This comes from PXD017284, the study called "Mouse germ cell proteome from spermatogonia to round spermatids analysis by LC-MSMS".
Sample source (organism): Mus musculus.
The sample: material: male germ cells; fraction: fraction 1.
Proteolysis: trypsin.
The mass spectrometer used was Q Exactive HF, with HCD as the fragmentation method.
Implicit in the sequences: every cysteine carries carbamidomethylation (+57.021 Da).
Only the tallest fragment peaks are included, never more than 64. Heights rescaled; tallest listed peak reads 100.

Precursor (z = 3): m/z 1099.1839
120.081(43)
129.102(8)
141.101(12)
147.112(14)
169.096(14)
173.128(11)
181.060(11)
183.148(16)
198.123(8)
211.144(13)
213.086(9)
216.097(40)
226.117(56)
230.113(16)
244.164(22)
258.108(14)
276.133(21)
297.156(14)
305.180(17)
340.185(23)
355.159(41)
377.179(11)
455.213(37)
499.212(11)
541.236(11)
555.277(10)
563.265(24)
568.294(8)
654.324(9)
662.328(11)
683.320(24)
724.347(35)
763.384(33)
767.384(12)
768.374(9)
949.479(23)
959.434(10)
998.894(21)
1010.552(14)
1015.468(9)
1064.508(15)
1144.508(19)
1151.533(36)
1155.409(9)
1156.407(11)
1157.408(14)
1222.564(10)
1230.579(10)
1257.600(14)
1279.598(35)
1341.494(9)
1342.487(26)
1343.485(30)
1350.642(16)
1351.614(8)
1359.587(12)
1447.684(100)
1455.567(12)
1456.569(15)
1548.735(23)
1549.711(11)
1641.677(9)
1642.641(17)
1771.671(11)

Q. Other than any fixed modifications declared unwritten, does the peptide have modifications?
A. No, nothing to report.

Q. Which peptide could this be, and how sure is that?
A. SQPLEDLDGFQELFQTPAGASDSVTVEESAK
Estimated confidence: secure, 99%

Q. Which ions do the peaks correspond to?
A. F immonium at 120.081; y1-H2O at 129.102; PA-CO internal at 141.101; y1 at 147.112; PA internal at 169.096; PL-CO internal at 183.148; QP-CO internal at 198.123; PL internal at 211.144; b2 at 216.097; QP internal at 226.117; QT internal at 230.113; QE internal at 258.108; FQ internal at 276.133; PAGA internal at 297.156; y3 at 305.180; PLE internal at 340.185; FQT internal at 377.179; PLED internal at 455.213; PAGASD internal at 499.212; b5 at 555.277; y5 at 563.265; PLEDL internal at 568.294; y6 at 662.328; PLEDLD internal at 683.320; y15++ at 724.347; y7 at 763.384; y9 at 949.479; y10 at 1064.508; y11 at 1151.533; y12 at 1222.564; y13 at 1279.598; y14 at 1350.642; b12 at 1359.587; y15 at 1447.684; y16 at 1548.735

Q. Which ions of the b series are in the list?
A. b2, b5 and b12.

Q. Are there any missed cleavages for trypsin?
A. It has none.

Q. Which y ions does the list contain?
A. y1, y3, y5, y6, y7, y9, y10, y11, y12, y13, y14, y15 and y16.

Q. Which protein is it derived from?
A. Proliferation marker protein Ki-67 (Mki67, E9PVX6), residues 1200 to 1230.